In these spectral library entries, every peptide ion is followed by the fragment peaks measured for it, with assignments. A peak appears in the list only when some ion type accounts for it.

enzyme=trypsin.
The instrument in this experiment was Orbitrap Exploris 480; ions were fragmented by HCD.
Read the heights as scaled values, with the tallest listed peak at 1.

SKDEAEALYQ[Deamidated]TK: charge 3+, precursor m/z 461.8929
(147.113,0.22) = y1
(230.151,0.15) = y2-H2O
(248.161,0.66) = y2
(359.193,0.23) = y3-H2O
(377.204,0.25) = y3
(531.242,0.16) = b5
(540.267,1.00) = y4
(653.343,0.22) = y5
(660.283,0.19) = b6
(724.382,0.36) = y6
(731.319,0.29) = b7
ID confidence: high